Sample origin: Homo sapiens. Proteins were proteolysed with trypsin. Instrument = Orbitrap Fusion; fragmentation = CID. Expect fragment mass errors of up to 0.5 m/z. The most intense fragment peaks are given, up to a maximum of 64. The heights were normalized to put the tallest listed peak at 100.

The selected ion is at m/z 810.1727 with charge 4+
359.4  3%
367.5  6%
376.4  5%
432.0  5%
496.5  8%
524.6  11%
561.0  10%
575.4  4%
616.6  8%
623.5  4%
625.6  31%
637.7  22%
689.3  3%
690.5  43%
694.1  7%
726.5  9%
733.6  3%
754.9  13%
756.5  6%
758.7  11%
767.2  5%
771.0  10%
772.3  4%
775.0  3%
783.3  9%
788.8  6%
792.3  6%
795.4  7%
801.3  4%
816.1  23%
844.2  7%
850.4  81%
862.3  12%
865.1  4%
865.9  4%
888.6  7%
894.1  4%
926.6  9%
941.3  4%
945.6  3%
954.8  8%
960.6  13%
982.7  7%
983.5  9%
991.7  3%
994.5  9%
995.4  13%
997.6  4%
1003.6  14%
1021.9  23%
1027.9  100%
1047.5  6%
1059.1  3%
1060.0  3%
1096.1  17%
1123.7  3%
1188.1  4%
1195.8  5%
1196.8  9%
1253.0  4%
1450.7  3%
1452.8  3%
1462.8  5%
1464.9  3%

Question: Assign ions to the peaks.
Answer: 367.5 is y2²⁺, 376.4 is y1, 432.0 is y3²⁺, 496.5 is y4²⁺, 524.6 is b5²⁺, 561.0 is y5²⁺, 575.4 is b3, 625.6 is y6²⁺, 637.7 is b7²⁺, 690.5 is b4, 694.1 is b8²⁺, 726.5 is y8²⁺, 733.6 is y2, 754.9 is y9²⁺, 758.7 is b9²⁺, 816.1 is b10²⁺, 850.4 is y16³⁺, 862.3 is y11²⁺ or y3, 894.1 is b12²⁺, 926.6 is y12²⁺, 960.6 is y19³⁺, 983.5 is y13²⁺, 991.7 is y4, 995.4 is b14²⁺, 1096.1 is y15²⁺, 1253.0 is b18²⁺

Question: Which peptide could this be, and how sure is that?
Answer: [+229.1629]-ESEDK[+229.1629]PEIEDVGSDEEEEK[+229.1629]K[+229.1629]
Confidence in the match: confident

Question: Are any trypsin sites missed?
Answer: 1 missed, following K19.